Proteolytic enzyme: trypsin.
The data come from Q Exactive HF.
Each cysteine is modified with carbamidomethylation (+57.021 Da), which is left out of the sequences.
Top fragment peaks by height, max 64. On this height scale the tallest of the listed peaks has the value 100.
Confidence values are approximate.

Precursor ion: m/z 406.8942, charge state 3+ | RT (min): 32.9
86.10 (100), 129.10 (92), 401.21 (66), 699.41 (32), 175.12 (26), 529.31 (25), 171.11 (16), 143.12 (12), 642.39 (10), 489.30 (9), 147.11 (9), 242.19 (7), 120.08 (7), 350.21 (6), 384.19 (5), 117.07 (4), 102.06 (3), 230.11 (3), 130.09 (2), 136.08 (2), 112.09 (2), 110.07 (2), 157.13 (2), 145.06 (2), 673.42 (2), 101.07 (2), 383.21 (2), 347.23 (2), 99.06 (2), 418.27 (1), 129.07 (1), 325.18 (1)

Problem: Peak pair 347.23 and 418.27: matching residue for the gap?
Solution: Here the gap is 71.04, a match for alanine (A) with its residue mass of 71.04.

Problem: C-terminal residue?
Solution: Lysine, K.

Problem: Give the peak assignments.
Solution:
| m/z | ion |
|---|---|
| 86.10 | immonium L/I |
| 101.07 | immonium Q |
| 117.07 | a2 |
| 129.10 | y1-H2O |
| 130.09 | y1-NH3 |
| 145.06 | b2 |
| 147.11 | y1 |
| 230.11 | internal TQ |
| 242.19 | y2-H2O |
| 347.23 | y3 |
| 401.21 | precursor-NH3³⁺ |
| 418.27 | y4 |
| 489.30 | y5 |
| 673.42 | y7 |

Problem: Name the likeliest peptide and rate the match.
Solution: GSATTQALAASIK
How sure: almost certain, 99%
Next best: none in contention

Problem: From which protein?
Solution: F0F1 ATP synthase subunit delta (NMQ05_10735, A0ACD4B1X2, Microbacterium maritypicum), residues 2 to 14 (other genes whose proteins hold it: 1).

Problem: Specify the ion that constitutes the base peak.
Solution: m/z 86.10 represents immonium L/I, namely the immonium ion of leucine or isoleucine.

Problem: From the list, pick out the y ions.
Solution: y1, y3, y4, y5 and y7.